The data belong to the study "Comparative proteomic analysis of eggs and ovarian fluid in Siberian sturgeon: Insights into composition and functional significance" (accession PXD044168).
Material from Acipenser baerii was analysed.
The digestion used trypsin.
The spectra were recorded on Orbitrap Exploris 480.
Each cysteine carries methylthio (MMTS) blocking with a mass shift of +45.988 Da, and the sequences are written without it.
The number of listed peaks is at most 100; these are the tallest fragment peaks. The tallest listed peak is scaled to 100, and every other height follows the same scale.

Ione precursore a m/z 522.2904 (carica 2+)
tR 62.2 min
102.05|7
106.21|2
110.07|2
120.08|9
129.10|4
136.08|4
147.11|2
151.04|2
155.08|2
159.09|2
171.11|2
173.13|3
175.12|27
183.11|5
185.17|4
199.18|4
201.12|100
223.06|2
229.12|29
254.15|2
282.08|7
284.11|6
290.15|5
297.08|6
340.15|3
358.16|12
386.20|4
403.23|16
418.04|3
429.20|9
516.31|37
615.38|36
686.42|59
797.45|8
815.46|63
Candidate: DLEAVILDR (confidence 99%)
Modifications: none; Elemental formula: C45H78N12O16; Error: +0.4 ppm; Bonds covered: 7 of 8; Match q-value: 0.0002; Neutral mass: 1042.566 Da; Residues whose order the peaks leave open: D1-L2
Identified fragments: 201.12 [a2], 815.46 [y7], 686.42 [y6], 516.31 [y4], 615.38 [y5], 229.12 [b2], 175.12 [y1], 403.23 [y3], 358.16 [b3], 429.20 [b4], 797.45 [y7-H2O], 102.05 [imm(E)], 290.15 [y2], 386.20 [y3-NH3], 340.15 [b3-H2O], 171.11 [int. AV]